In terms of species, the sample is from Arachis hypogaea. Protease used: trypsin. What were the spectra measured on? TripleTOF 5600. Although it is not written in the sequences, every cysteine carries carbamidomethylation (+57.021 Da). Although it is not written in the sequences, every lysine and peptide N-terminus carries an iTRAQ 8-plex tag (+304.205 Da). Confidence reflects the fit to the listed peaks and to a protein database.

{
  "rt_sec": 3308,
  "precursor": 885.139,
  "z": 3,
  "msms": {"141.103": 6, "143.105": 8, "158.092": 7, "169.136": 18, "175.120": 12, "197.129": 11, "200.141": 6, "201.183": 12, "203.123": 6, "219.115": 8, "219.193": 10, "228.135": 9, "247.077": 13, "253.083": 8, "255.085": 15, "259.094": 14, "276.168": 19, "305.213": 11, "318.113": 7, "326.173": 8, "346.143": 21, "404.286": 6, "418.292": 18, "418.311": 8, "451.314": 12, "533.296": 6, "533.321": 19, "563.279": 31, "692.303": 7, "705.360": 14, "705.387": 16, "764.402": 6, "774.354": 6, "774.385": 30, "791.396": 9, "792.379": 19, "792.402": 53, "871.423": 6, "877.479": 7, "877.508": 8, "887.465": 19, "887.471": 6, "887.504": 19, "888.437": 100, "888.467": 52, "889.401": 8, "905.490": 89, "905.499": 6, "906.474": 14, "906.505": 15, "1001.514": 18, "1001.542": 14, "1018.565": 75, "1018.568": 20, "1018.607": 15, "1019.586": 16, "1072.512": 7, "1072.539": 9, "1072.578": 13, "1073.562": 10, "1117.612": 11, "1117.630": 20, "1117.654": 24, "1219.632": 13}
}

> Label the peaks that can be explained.
y1 = 175.120 | y2 = 276.168 | y5 = 563.279 | y7 = 791.396 | y8 = 888.437 | y9 = 1001.514 | y10 = 1072.578 | y11 = 1219.632 | b1 = 418.292 | b2 = 533.321 | b4 = 705.360 | b5 = 792.402 | b6 = 905.490 | b7 = 1018.568 | b8 = 1117.630 | y1-NH3 = 158.092 | y7-NH3 = 774.354 | y8-NH3 = 871.423 | b5-H2O = 774.385 | b6-H2O = 887.471 | a5 = 764.402 | internal PV = 197.129 | internal MDA = 318.113 | internal PVE = 326.173 | internal VMD = 346.143 | tag ion = 305.213

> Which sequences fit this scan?
IDGDSIIVMDAFALPVEGTETR
Conf.: 0.99
Lower-ranked matches: none

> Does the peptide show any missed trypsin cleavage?
The peptide contains none.

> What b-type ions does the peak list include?
b1, b2, b4, b5, b6, b7 and b8.

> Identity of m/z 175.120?
The peak at m/z 175.120 is y1: the last residue (R), charge 1+.